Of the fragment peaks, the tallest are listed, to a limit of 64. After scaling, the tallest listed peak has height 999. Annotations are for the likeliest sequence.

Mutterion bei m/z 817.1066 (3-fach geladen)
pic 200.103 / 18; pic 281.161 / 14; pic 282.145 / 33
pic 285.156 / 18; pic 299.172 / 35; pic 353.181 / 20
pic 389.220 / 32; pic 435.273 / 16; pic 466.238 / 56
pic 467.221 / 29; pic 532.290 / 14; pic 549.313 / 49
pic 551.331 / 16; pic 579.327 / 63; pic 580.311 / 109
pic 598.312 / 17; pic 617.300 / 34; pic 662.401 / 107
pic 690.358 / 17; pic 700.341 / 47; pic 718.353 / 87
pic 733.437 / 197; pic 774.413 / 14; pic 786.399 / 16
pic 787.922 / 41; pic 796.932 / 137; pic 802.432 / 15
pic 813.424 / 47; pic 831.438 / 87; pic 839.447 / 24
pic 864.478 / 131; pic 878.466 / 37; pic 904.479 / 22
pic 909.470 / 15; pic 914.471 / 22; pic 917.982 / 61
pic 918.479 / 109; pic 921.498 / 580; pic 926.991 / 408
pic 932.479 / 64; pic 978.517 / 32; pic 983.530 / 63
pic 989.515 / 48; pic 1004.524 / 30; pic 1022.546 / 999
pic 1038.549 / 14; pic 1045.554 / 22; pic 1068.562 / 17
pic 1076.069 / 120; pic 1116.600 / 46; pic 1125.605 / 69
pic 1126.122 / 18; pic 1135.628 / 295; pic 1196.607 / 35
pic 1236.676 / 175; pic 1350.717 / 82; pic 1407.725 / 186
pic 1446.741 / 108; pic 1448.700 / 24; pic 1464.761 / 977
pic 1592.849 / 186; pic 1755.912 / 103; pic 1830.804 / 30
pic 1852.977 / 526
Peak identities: 435.273 is y3 +FIR; 549.313 is y4 +N; 662.401 is y5 +L; 733.437 is y6 +A; 864.478 is y7 +M; 921.498 is y8 +G; 1022.546 is y9 +T; 1135.628 is y10 +L; 1236.676 is y11 +T; 1350.717 is y12 +N; 1407.725 is y13 +G; 1464.761 is y14 +G; 1592.849 is y15 +K; 796.932 is y15++; 1755.912 is y16 +Y; 878.466 is y16++; 1852.977 is y17 +P; 926.991 is y17++; 983.530 is y18++ +L; 1076.069 is y20++ +AN; 1125.605 is y21++ +V; 200.103 is b2 +QA; 299.172 is b3 +V; 532.290 is y4-NH3; 904.479 is y8-NH3; 1004.524 is y9-H2O; 1446.741 is y14-H2O; 787.922 is y15-H2O++; 917.982 is y17-H2O++; 918.479 is y17-NH3++; 1116.600 is y21-H2O++; 281.161 is b3-H2O; 282.145 is b3-NH3; 353.181 is b4-NH3; 466.238 is b5-H2O; 467.221 is b5-NH3; 579.327 is b6-H2O; 580.311 is b6-NH3; 839.447 is b8-H2O; 1196.607 is b12-NH3; 598.312 is b12-H2O++; 285.156 is internal-VAN; 389.220 is internal-PYK; 617.300 is internal-PYKGGN
Top candidate: QAVANLPYKGGNTLTGMALNFIR (very high)
Modifications: none
Elemental formula: C109H177N31O31S
Theoretical neutral mass: 2448.2947 Da
Error: +1.3 ppm
Explained intensity: 91%
Bond coverage: 18 of 22
Organism: Mus musculus
Observed mass: 2448.298 Da
Cleavage: one end was not made by the enzyme

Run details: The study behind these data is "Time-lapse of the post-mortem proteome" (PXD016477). Sampled organism(s): Mus musculus. Recorded for this sample: strain: CBB6F1; material: mandible (dentary); genotype: wild type; treatment: post-mortem at 21 °C; time: 24 h post-mortem. For digestion, trypsin was used. The instrument in this experiment was Q Exactive.